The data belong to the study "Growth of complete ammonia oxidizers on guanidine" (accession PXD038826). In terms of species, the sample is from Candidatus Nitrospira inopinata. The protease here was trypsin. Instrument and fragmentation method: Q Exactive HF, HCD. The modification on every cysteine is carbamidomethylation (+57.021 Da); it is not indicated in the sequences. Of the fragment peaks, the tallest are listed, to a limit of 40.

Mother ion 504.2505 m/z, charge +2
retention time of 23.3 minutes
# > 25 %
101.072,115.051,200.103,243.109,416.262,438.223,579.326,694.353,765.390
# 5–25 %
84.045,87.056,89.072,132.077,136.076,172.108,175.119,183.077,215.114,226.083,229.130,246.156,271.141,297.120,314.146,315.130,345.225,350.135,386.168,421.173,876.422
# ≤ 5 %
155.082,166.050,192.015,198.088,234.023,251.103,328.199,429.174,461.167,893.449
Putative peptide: [Carbamyl]-AQADYAVAR
Assignment confidence: 85%
Other candidates: anything else (confidence 15%)
Modifications: carbamylation on the N-terminus; Theoretical neutral mass: 1006.4832 Da; Bond coverage: 8 of 8; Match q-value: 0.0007; From protein: Putative Outer membrane efflux protein (NITINOP_0492, A0A0S4KM01); Location: 469-477; Protein's organism: Candidatus Nitrospira; Observed mass: 1006.486 Da; Stretches of unproven order: none
Ion assignments: 765.390 = y7, 579.326 = y5, 694.353 = y6, 101.072 = immonium Q, 200.103 = internal QA, 243.109 = b2, 416.262 = y4, 438.223 = y8-H2O^2, 115.051 = b1, 175.119 = y1, 136.076 = immonium Y, 246.156 = y2, 345.225 = y3, 84.045 = immonium Q-NH3, 87.056 = a1, 876.422 = y8-NH3, 226.083 = b2-NH3, 215.114 = a2, 350.135 = internal ADY, 172.108 = internal QA-CO, 229.130 = y2-NH3, 421.173 = internal ADYA, 297.120 = b3-NH3, 314.146 = b3, 315.130 = internal QAD, 893.449 = y8, 429.174 = b4, 328.199 = y3-NH3